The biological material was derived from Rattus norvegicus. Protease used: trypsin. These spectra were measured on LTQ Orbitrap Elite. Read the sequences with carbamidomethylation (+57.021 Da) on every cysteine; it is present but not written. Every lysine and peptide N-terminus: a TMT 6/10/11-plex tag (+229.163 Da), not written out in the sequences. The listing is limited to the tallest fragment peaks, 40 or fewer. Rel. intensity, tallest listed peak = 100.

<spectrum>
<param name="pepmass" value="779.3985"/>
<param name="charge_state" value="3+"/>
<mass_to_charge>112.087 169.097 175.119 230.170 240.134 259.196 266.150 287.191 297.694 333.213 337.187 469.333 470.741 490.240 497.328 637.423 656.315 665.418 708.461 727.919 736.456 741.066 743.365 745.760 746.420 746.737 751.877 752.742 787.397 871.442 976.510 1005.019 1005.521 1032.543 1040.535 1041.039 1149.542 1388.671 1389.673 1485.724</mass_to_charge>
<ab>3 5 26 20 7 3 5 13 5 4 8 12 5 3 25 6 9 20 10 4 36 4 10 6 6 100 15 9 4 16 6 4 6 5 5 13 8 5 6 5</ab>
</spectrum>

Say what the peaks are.
175.12,y1+
490.24,y3+
287.19,b1+
497.33,b3+
665.42,b5+
736.46,b6+
727.92,b13++
656.32,y5-H3PO4+
470.74,y7-H3PO4++
751.88,y13-H3PO4++
787.40,y14-H3PO4++
871.44,y16-H3PO4++
976.51,y18-H3PO4++
1032.54,b18-H3PO4++
259.20,a1+
469.33,a3+
637.42,a5+
708.46,a6+
746.74,precursor-H3PO4+++
169.10,internal PA
240.13,internal PAA
266.15,internal APP
337.19,internal PAAP
112.09,imm R-NH3
230.17,tag ion

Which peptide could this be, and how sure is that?
GPLPAAPPAAPERQPS[+79.9663]WER
Match confidence: 99%

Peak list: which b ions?
b1, b3, b5, b6 and b13.

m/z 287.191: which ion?
That peak, m/z 287.191, is b1+: the first residue (G), charge 1+.

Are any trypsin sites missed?
1, namely after R13.